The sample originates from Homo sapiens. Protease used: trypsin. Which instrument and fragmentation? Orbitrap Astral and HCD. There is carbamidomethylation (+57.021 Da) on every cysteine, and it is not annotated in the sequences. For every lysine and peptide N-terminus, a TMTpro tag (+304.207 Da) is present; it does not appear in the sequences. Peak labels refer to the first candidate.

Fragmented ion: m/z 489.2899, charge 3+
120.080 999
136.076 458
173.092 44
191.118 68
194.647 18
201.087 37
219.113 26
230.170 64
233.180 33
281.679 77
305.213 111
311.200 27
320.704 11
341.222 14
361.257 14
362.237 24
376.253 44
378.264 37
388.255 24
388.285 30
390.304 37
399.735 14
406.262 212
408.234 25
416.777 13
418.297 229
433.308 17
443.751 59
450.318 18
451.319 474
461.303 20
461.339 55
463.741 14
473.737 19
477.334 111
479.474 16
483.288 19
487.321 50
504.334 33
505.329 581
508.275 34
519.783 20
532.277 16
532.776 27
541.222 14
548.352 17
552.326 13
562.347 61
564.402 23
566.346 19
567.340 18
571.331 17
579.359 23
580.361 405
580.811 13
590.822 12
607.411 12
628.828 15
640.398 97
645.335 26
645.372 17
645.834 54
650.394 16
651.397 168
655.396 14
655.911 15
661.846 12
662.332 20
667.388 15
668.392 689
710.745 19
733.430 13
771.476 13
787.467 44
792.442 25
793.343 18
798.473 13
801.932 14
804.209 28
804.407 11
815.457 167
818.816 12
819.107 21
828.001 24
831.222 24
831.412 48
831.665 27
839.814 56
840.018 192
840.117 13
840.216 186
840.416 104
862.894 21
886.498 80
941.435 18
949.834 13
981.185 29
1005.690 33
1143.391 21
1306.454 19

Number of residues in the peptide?
Number of residues: 7.

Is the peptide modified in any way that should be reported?
None to report.

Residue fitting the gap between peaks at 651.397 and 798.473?
The match is phenylalanine (F): gap 147.076, residue mass 147.068.

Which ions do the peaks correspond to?
451.319 -> y1, 580.361 -> y2, 651.397 -> y3, 798.473 -> y4, 399.735 -> y4 2+, 406.262 -> b1, 505.329 -> b2, 668.392 -> b3, 815.457 -> b4, 886.498 -> b5, 433.308 -> y1-H2O, 562.347 -> y2-H2O, 281.679 -> y2-H2O 2+, 487.321 -> b2-H2O, 378.264 -> a1, 477.334 -> a2, 640.398 -> a3, 787.467 -> a4, 483.288 -> precursor-H2O 3+, 733.430 -> precursor 2+, 173.092 -> internal AE-CO, 191.118 -> internal FA-CO, 201.087 -> internal AE, 219.113 -> internal FA, 120.080 -> F immonium, 136.076 -> Y immonium, 305.213 -> tag ion

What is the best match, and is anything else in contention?
1. TVYFAEK (confidence 99%)

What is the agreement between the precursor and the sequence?
By calculation the m/z is 489.2897, which means an error of +0.3 ppm.

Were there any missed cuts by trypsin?
Missed cleavages: none.

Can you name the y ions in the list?
y1, y2, y3 and y4.

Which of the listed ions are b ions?
b1, b2, b3, b4 and b5.